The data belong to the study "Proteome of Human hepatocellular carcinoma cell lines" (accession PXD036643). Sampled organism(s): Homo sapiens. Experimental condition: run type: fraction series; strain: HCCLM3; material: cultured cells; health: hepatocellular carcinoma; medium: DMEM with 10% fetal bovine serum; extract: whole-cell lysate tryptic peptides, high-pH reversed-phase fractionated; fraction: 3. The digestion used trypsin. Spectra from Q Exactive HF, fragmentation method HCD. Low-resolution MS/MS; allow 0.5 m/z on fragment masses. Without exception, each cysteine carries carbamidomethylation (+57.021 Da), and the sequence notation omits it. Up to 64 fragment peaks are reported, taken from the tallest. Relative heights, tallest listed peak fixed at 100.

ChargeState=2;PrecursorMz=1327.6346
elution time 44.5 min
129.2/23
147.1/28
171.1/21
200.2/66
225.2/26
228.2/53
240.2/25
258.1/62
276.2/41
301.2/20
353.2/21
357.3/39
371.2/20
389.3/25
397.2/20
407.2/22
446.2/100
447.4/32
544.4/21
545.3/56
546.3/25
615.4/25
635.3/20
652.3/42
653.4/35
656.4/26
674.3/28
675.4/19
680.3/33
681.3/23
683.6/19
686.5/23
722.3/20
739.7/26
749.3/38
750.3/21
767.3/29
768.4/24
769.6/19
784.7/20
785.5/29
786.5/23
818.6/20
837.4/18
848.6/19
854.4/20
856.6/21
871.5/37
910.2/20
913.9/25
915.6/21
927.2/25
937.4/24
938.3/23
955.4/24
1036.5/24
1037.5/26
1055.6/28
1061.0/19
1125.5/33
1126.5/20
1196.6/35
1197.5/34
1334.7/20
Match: NLEEGHSSTVAAHYNELQEVGLEK
P(correct): 0.99
Could also be: -
PTMs: none
Molecular formula: C113H176N32O42
Precursor mass error: -2.8 ppm
Share of listed intensity explained: 57%
Cleavages seen: 16 of 23
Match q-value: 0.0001
Protein match: mRNA cap guanine-N(7) methyltransferase (RNMT, O43148)
Protein positions: 140-163
Order not fixed by the main ion series: N1-L2, E4-H6, V10-A11, H13-E16
Ion assignments: y1+ (147.1) | y2+ (276.2) | y3+ (389.3) | y4+ (446.2) | y5+ (545.3) | y6+ (674.3) | y8+ (915.6) | b2+ (228.2) | b3+ (357.3) | b6+ (680.3) | b7+ (767.3) | b8+ (854.4) | b9+ (955.4) | b11+ (1125.5) | b12+ (1196.6) | b17++ (927.2) | b19++ (1055.6) | y3-H2O+ (371.2) | y6-H2O+ (656.4) | y7-NH3+ (785.5) | b8-NH3+ (837.4) | b9-H2O+ (937.4) | b10-H2O+ (1036.5) | b10-NH3+ (1037.5) | a2+ (200.2) | a6+ (652.3) | b7-H2O+ or b14++ (749.3) | y4+ 13C (447.4) | y5+ 13C (546.3) | b11+ 13C (1126.5) | b12+ 13C (1197.5)